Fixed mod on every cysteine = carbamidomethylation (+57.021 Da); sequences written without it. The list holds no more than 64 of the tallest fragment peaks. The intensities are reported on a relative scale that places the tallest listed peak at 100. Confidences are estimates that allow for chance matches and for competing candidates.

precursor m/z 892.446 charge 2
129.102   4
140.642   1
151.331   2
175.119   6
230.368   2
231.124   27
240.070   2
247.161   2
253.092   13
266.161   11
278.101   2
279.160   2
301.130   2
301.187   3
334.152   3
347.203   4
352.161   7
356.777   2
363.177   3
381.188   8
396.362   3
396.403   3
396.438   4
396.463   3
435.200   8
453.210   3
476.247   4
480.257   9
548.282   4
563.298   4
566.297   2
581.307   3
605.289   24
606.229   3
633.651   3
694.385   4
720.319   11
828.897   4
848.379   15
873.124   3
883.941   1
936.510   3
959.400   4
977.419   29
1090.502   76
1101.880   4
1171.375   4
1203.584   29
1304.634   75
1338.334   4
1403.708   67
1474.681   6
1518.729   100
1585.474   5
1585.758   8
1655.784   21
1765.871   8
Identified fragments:
y1 +R: 175.12
y3 +TA: 347.20
y4 +E: 476.25
y5 +E: 605.29
y6 +D: 720.32
y7 +Q: 848.38
y8 +E: 977.42
y9 +I: 1090.50
y10 +I: 1203.58
y11 +T: 1304.63
y12 +V: 1403.71
y13 +D: 1518.73
y14 +H: 1655.78
b2 +KH: 266.16
b3 +D: 381.19
b4 +V: 480.26
b5 +T: 581.31
b6 +I: 694.39
b8 +IE: 936.51
y8-H2O: 959.40
b3-H2O: 363.18
b5-H2O: 563.30
prec-NH3^2+: 883.94
HD internal: 253.09
HDV internal: 352.16
HDVT internal: 453.21
Leading candidate: KHDVTIIEQDEETAR, 0.99
Modifications: none
Theoretical neutral mass: 1782.8748 Da
Share of listed intensity explained: 80%
Backbone bonds with an ion: 13 of 14
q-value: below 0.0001
Observed mass: 1782.877 Da
Residues whose order the peaks leave open: T13-A14

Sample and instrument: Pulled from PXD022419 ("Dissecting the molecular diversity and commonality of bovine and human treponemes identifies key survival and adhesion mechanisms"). Conditions of this sample: organism: Treponema phagedenis; material: cell pellet. The proteins had been digested by trypsin. Note that the instrument was Q Exactive.